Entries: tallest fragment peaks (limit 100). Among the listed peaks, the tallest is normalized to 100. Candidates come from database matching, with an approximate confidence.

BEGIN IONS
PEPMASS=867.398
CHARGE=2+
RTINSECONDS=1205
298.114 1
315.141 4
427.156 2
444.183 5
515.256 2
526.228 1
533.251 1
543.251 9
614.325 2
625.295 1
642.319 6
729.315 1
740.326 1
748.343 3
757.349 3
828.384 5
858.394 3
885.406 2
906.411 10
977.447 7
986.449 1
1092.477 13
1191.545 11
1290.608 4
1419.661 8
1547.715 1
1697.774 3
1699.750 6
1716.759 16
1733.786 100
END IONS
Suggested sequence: WQEVVDAGTSQADAEK
Match confidence: almost certain, 99%
Mods: none | Cleavages seen: 10 of 15 | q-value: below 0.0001 | Protein match: ACB domain-containing protein (PDIGIT_LOCUS10247, A0A9W4UKT4) | Residues: 84-99 | Taxon: Periconia digitata | Neutral mass: 1732.781 Da
Marked peaks:
  298.114 b2-NH3
  315.141 b2
  427.156 b3-NH3
  444.183 b3
  515.256 a4
  526.228 b4-NH3
  533.251 y5
  543.251 b4
  614.325 a5
  625.295 b5-NH3
  642.319 b5
  740.326 b6-NH3
  748.343 y7
  757.349 b6
  828.384 b7
  858.394 precursor-H2O++
  885.406 b8
  906.411 y9
  977.447 y10
  986.449 b9
  1092.477 y11
  1191.545 y12
  1290.608 y13
  1419.661 y14
  1547.715 y15
  1733.786 precursor

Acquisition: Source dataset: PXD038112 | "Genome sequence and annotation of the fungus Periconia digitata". Sampled organism(s): Periconia digitata. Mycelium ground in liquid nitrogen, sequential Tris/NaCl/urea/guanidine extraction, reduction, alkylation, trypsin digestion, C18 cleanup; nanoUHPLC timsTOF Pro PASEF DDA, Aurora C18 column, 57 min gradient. Recorded for this sample: strain: Y3 (CNCM I-4278); material: mycelium. The digestion used trypsin. Spectra from timsTOF Pro.